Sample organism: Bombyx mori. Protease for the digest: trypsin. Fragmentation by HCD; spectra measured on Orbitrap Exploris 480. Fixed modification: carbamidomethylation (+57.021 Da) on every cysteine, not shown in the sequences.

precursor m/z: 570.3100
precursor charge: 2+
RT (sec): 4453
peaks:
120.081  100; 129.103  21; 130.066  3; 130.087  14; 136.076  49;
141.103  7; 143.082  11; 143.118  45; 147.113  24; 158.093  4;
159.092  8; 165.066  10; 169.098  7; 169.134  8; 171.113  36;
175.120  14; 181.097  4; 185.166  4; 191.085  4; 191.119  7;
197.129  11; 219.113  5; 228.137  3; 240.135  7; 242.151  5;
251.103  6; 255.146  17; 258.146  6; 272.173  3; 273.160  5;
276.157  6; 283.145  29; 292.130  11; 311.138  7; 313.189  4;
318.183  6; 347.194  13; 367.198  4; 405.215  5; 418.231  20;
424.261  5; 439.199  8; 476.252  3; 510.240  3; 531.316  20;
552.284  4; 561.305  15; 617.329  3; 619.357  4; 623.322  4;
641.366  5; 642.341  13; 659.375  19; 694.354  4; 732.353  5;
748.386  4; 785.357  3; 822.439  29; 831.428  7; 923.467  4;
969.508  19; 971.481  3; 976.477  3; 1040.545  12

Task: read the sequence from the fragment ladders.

A neutral mass of 1138.605 Da follows from the precursor at m/z 570.3100 with charge 2+.

The y-ion series, read from the C-terminus, with a start of 19.018 (water plus a proton):
y1 147.113: +128.095 = K
y2 276.157: +129.044 = E
y3 347.194: +71.037 = A
y4 418.231: +71.037 = A
y5 531.316: +113.085 = L/I
y6 659.375: +128.059 = Q
y7 822.439: +163.064 = Y
y8 969.508: +147.069 = F
y9 1040.545: +71.037 = A
Gap from the last y ion to MH+: 99.07 = V

b ladder from the N-terminus, baseline proton = 1.007:
b2 171.113: +170.106 = tentatively A + V, or G + L/I, order unknown
b3 318.183: +147.070 = F

The matched sequence, VAFYQLAAEK, has a theoretical mass of 1138.602 Da. Telling L from I takes more than these masses.

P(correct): 0.99
Fragment annotation:
Imm-F	120.081
y1-H2O	129.103
y1-NH3	130.087
Imm-Y	136.076
AA internal	143.082
a2	143.118
y1	147.113
b2	171.113
AF-CO internal	191.119
AF internal	219.113
QL internal	242.151
y2-H2O	258.146
y2	276.157
FY-CO internal	283.145
YQ internal	292.130
FY internal	311.138
QLA internal	313.189
b3	318.183
y3	347.194
YQL internal	405.215
y4	418.231
FYQ internal	439.199
y8-H2O^2	476.252
AFYQ internal	510.240
y5	531.316
FYQL internal	552.284
prec-H2O^2	561.305
y6-H2O	641.366
y6	659.375
y7	822.439
y8	969.508
b9-NH3	976.477
y9	1040.545